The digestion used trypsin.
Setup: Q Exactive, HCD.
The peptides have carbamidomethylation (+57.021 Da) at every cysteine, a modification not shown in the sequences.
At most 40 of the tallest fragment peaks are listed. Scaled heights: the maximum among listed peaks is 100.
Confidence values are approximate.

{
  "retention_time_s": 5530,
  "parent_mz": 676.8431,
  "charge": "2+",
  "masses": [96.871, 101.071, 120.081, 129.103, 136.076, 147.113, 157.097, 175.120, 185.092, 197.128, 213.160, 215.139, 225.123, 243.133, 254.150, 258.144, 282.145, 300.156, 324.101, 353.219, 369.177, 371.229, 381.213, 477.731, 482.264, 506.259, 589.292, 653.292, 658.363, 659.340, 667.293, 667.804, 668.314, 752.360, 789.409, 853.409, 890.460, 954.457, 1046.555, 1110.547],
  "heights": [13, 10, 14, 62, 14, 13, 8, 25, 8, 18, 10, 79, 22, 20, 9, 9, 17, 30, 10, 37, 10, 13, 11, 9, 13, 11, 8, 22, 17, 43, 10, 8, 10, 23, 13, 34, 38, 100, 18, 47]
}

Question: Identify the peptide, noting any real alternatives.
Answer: {"EIGVTTVM[Oxidation]TTER": "almost certain"}

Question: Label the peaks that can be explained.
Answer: 175.120 = y1; 506.259 = y4; 653.292 = y5; 752.360 = y6; 853.409 = y7; 954.457 = y8; 477.731 = y8++; 1110.547 = y10; 243.133 = b2; 300.156 = b3; 589.292 = y5-CH4SO; 789.409 = y7-CH4SO; 890.460 = y8-CH4SO; 1046.555 = y10-CH4SO; 225.123 = b2-H2O; 282.145 = b3-H2O; 381.213 = b4-H2O; 482.264 = b5-H2O; 215.139 = a2; 129.103 = internal GV-CO; 157.097 = internal GV; 258.144 = internal GVT; 371.229 = internal IGVT

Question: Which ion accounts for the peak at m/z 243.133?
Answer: The peak at m/z 243.133 is assigned to b2, which represents the first 2 residues (EI), charge 1+.